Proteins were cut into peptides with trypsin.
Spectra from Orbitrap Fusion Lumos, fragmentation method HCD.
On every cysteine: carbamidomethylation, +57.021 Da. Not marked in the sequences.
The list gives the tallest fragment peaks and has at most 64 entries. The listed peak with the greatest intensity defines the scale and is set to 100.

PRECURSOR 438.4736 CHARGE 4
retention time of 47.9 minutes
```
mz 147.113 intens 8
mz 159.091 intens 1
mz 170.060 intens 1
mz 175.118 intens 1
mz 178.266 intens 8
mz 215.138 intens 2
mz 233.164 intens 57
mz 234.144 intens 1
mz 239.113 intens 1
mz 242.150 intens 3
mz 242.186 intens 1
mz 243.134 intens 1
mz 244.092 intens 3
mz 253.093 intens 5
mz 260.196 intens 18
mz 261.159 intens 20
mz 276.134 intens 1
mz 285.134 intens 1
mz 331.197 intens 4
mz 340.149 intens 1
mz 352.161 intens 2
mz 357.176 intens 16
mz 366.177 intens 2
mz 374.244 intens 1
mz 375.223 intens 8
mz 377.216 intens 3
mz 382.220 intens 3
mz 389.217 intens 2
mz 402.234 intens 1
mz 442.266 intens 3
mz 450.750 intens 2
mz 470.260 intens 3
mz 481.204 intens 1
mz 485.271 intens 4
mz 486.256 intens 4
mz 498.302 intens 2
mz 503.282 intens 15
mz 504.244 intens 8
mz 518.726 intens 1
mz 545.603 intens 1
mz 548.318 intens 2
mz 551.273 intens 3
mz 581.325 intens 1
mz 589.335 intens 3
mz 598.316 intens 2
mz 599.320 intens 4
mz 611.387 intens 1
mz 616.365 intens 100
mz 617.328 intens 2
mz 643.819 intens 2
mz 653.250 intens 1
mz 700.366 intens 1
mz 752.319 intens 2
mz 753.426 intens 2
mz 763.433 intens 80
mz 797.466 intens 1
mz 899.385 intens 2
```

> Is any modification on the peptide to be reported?
None.

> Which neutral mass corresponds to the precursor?
The m/z less the proton mass (1.00728), all multiplied by 4, is 1749.865 Da.

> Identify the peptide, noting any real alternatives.
VDHLDGDVFHLTAPSK (0.99)

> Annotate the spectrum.
147.11 [y1] | 234.14 [y2] | 331.20 [y3] | 352.16 [b3] | 357.18 [int(TAPS)] | 366.18 [int(DHL)] | 377.22 [y7 2+] | 402.23 [y4] | 450.75 [y8 2+] | 481.20 [int(DHLD)] | 485.27 [y5-H2O] | 486.26 [y5-NH3] | 503.28 [y5] | 551.27 [y15 3+] | 616.37 [y6] | 643.82 [y12 2+] | 700.37 [y13 2+] | 752.32 [b7] | 753.43 [y7]

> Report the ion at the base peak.
That's y6 at m/z 616.365, in other words the last 6 residues (LTAPSK), charge 1+.